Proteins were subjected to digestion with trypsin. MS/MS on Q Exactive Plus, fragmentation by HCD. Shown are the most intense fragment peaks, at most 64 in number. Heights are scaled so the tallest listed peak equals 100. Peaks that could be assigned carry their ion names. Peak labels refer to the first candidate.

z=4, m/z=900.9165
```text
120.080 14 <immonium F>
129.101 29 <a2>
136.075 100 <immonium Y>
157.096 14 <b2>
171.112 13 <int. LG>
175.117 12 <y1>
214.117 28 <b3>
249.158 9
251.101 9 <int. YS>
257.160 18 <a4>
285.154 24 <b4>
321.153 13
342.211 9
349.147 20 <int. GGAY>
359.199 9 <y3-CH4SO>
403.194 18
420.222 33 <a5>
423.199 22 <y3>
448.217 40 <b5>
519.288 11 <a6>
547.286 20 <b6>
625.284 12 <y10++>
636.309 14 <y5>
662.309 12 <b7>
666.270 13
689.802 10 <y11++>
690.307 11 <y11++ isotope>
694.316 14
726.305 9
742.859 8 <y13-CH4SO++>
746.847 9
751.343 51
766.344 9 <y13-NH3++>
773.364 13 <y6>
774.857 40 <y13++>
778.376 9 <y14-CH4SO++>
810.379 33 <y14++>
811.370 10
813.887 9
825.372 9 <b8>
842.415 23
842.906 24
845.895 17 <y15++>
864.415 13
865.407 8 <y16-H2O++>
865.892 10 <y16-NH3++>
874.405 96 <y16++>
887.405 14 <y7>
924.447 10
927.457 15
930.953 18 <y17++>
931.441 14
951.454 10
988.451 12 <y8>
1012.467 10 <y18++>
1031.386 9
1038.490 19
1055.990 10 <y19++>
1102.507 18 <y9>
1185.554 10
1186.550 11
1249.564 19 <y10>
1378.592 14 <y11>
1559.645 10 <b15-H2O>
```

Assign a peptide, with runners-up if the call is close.
VGGAYVDYGSKDDYSYLGAAGLEFNTNHNVTM[+15.9949]R (firm, 99%)

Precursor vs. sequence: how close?
The error is +2.9 ppm relative to the theoretical m/z of 900.9139.

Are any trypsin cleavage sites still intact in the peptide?
Cleavage did not occur after K11; the total is 1.

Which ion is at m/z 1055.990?
The ion y19++ gives the peak at m/z 1055.990; it corresponds to the last 19 residues (SYLGAAGLEFNTNHNVTMR), charge 2+.